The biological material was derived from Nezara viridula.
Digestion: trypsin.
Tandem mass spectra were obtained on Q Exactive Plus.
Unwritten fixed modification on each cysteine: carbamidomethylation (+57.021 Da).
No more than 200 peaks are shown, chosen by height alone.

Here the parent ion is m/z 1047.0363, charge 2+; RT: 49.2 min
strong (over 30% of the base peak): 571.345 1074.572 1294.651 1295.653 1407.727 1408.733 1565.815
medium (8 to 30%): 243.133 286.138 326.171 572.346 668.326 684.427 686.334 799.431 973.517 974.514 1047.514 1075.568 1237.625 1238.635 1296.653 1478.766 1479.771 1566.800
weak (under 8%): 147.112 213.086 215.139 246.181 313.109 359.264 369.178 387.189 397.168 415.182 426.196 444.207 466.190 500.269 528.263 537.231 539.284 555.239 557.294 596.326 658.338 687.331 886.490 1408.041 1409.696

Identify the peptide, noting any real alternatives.
IEN[Deamidated]GLSALGYTSSDIPDLVK, very strong, 98%

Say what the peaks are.
571.345 is y5 | 1294.651 is y12 | 1295.653 is y12 iso1 | 1407.727 is y13 | 1074.572 is y10 | 1408.733 is y13 iso1 | 1565.815 is y15 | 684.427 is y6 | 1075.568 is y10 iso1 | 1237.625 is y11 | 973.517 is y9 | 686.334 is b7 | 572.346 is y5 iso1 | 1478.766 is y14 | 1238.635 is y11 iso1 | 1296.653 is y12 iso2 | 243.133 is b2 | 668.326 is b7-18 | 799.431 is b8 | 1479.771 is y14 iso1 | 974.514 is y9 iso1 | 326.171 is int. DIP | 286.138 is int. N[Deamidated]GL | 213.086 is int. PD | 886.490 is y8 | 415.182 is b4 | 246.181 is y2 | 500.269 is a5 | 359.264 is y3 | 215.139 is a2 | 528.263 is b5 | 397.168 is b4-18 | 147.112 is y1 | 387.189 is a4 | 658.338 is a7